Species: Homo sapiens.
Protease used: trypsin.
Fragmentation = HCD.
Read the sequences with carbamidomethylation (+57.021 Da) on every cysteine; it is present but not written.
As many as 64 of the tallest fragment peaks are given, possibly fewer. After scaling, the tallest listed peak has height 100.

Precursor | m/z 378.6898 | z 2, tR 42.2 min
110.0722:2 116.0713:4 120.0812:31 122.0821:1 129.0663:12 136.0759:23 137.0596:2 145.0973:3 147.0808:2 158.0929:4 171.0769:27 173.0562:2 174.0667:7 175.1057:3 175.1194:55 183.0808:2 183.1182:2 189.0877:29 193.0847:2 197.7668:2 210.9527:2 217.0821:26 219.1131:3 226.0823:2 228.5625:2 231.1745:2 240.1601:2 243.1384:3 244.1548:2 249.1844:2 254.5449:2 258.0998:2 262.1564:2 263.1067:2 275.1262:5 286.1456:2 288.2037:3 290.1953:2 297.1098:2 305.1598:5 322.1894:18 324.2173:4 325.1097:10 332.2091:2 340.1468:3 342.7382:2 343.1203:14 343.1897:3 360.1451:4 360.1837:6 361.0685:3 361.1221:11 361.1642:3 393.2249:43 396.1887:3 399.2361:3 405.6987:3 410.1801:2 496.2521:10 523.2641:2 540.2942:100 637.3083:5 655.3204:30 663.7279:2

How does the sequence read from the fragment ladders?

For precursor m/z 378.6898 and charge 2+: neutral mass 755.365 Da.

With water plus a proton (19.018) as the starting point, the y ladder from the C-terminus reads:
y1 175.1194: +156.1016 = R
y2 322.1894: +147.0700 = F
y3 393.2249: +71.0355 = A
y4 540.2942: +147.0693 = F
y5 655.3204: +115.0262 = a gap consistent with D
Subtracting the last y ion from MH+: 101.05 = T

Combined: T[gap 115.0262]FAFR. These steps give only the mass of each gap.

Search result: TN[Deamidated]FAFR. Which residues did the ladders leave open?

115.0262 = N[Deamidated] (calculated 115.027)
The whole peptide comes to 755.360 Da, against 755.365 measured.

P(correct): 99%
Annotated peaks: y1 (175.12), y2 (322.19), y3 (393.22), y4 (540.29), y5 (655.32), b2 (217.08), y1-17 (158.09), y2-17 (305.16), y4-17 (523.26), a2 (189.09), internal FA (219.11), immonium F (120.08)